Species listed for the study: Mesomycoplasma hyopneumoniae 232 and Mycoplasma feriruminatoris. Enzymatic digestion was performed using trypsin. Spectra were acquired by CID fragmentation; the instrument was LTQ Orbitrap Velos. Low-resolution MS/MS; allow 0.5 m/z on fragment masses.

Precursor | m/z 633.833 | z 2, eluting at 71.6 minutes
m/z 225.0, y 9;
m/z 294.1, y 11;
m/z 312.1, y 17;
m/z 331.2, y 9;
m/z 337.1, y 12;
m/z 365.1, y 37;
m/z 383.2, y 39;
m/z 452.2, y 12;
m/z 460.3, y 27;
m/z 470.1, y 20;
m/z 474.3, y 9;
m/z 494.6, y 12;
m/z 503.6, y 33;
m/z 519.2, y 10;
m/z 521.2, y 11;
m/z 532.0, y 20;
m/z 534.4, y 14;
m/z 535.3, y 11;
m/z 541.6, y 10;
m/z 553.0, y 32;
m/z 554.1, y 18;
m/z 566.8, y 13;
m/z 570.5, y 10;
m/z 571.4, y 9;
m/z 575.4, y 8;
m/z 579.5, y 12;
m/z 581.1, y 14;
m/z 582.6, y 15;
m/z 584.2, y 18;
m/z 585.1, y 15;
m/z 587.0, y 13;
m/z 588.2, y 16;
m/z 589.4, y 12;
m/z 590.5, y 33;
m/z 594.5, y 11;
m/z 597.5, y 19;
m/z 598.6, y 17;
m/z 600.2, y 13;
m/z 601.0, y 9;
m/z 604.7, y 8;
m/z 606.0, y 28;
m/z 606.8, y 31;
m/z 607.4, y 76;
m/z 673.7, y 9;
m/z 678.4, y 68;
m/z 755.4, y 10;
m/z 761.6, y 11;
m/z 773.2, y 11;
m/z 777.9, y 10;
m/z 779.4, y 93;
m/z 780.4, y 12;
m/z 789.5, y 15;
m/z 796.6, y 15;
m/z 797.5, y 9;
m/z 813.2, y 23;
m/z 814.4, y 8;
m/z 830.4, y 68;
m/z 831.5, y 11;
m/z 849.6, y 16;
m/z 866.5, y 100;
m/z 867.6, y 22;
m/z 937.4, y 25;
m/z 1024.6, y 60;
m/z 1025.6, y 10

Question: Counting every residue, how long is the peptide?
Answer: 12 residues.

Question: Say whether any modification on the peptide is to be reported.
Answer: No.

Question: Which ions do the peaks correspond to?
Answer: y3 = 331.2; y4 = 460.3; y5 = 607.4; y6 = 678.4; y7 = 779.4; y8 = 866.5; y9 = 937.4; y10 = 1024.6; b2-H2O = 225.0; b3-H2O = 312.1; b4-H2O = 383.2; b5-H2O = 470.1; y7 isotope = 780.4; y8 isotope = 867.6; y10 isotope = 1025.6

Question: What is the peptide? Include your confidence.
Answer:
- ELSASTAFELAK (almost certain)